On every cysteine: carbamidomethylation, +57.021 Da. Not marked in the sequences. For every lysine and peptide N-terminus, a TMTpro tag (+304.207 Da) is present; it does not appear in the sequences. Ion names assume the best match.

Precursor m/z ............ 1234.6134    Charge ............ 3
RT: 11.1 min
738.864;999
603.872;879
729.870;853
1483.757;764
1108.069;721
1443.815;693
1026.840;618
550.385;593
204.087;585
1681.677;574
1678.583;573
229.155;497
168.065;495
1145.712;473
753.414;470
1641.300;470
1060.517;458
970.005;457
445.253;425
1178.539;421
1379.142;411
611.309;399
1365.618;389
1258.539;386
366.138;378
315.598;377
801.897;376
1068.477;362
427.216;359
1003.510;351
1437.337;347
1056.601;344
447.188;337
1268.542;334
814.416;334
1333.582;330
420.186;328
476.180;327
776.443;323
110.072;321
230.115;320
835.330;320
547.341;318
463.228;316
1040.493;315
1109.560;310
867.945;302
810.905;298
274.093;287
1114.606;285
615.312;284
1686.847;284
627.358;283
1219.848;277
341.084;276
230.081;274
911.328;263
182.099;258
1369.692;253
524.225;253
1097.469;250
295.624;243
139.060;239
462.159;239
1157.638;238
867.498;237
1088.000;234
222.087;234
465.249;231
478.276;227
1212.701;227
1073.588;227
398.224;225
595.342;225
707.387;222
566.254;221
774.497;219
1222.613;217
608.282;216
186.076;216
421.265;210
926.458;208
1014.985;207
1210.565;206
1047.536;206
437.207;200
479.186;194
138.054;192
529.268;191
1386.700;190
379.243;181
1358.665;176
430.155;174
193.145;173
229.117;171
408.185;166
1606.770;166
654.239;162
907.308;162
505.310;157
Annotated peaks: y4 (445.253) | y11 (1056.601) | y12 (1157.638) | y15 (1386.700) | y16 (1483.757) | y17(2+) (810.905) | y23(2+) (1108.069) | b1 (465.249) | y15-17 (1369.692) | y17-18(2+) (801.897) | b8-17 (1178.539) | immonium H (110.072)
Leading candidate: CFSIDNPGYEPEVVAVHPGGDTVAIGGVDGNVR [0.90]
Molecular formula: C155[13C]7H250N42[15N]2O53S
Theoretical neutral mass: 3700.8116 Da
Cleavages seen: 8 of 32
Measured neutral mass: 3700.818 Da
Stretches of unproven order: F2-E10, P11-V16, G19-D21, V23-D29, G30-R33

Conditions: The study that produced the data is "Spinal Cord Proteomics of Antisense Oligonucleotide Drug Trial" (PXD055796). The sample comes from Homo sapiens. Sample details: run type: fraction series; material: spinal cord tissue; extract: high-pH reversed-phase peptide fraction; fraction: 60. Protein cleavage by trypsin. Instrument = Orbitrap Astral; fragmentation = HCD.